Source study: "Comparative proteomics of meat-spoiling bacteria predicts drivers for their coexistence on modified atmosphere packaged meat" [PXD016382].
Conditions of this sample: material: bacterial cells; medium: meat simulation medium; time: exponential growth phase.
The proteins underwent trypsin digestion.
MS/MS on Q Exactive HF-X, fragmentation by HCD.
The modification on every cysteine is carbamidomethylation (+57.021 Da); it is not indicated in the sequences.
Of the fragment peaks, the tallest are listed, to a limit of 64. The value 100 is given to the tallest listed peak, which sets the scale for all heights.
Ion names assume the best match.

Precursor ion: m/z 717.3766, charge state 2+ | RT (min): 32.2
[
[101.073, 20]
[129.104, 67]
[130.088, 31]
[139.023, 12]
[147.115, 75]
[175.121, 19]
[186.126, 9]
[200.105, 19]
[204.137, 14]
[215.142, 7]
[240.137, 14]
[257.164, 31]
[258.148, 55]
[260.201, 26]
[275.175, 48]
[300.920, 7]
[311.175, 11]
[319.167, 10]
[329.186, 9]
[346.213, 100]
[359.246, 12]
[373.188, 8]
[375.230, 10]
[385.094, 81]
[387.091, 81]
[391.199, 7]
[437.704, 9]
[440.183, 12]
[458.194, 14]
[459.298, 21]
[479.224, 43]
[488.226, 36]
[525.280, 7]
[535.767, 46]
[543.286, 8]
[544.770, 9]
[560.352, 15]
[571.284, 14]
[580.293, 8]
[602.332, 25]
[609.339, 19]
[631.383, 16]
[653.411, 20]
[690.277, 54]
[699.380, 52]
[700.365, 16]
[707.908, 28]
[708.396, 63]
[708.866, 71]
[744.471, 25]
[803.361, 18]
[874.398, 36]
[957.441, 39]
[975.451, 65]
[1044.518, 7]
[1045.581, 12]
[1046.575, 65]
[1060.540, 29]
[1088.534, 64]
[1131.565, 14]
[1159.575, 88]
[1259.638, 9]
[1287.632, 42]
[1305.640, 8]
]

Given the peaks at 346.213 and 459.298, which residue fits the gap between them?
Observed 113.085, residue mass 113.084, matched to leucine or isoleucine (L/I).

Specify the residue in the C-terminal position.
Lysine (K).

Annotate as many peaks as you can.
mz,ion
101.073,immonium Q
129.104,y1-H2O
130.088,y1-NH3
147.115,y1
200.105,internal-AQ
215.142,internal-TI
257.164,y2-H2O
258.148,y2-NH3
275.175,y2
329.186,y3-NH3
346.213,y3
373.188,b3
437.704,b8++
459.298,y4
479.224,b9-H2O++
488.226,b9++
535.767,b10-H2O++
544.770,b10++
560.352,y5
571.284,b11-H2O++
580.293,b11++
609.339,y11++
631.383,y6
690.277,b6
708.866,prec-NH3++
744.471,y7
803.361,b7
874.398,b8
957.441,b9-H2O
975.451,b9
1060.540,a10
1088.534,b10
1159.575,b11
1259.638,a12
1287.632,b12

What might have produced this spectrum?
SERDSDIATIAQK, probability 0.99

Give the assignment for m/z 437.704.
That peak, m/z 437.704, is b8++: the first 8 residues (SERDSDIA), charge 2+.

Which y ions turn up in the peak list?
y1, y2, y3, y4, y5, y6, y7 and y11.

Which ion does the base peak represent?
m/z 346.213 corresponds to y3, i.e. the last 3 residues (AQK), charge 1+.

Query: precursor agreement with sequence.
The computed m/z is 717.3652; the error is therefore +15.9 ppm.